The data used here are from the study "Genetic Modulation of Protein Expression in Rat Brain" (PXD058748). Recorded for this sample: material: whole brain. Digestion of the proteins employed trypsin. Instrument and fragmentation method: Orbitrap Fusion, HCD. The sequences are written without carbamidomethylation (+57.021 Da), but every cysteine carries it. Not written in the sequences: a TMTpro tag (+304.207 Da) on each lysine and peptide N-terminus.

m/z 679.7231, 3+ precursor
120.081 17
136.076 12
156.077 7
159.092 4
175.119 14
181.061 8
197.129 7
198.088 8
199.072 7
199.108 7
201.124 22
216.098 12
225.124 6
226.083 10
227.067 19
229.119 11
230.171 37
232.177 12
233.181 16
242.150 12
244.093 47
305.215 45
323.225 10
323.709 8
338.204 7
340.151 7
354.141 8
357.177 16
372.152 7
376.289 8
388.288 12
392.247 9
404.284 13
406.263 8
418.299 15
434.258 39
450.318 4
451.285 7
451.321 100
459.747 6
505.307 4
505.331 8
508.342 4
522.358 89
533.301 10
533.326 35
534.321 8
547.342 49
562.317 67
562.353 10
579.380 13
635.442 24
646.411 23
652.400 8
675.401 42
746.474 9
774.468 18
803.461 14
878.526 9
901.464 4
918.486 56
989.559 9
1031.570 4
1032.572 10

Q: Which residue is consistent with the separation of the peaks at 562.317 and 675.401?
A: Peak-to-peak difference 113.084; matches leucine or isoleucine (L/I), residue mass 113.084.

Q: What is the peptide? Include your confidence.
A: EQLQDLQDQIAK
Confidence: 99%
Close rivals: none close

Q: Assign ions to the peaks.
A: 451.321 y1+, 522.358 y2+, 635.442 y3+, 878.526 y5+, 434.258 b1+, 562.317 b2+, 675.401 b3+, 803.461 b4+, 918.486 b5+, 1031.570 b6+, 505.331 y2-NH3+, 746.474 y4-NH3+, 989.559 y6-NH3+, 901.464 b5-NH3+, 406.263 a1+, 534.321 a2+, 201.124 DL-CO internal, 216.098 QD-CO internal, 229.119 DL internal, 242.150 QL internal, 244.093 QD internal, 357.177 LQD internal, 372.152 QDQ internal, 305.215 intact tag

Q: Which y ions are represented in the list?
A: y1, y2, y3 and y5.

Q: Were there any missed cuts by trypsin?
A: Missed sites: 0.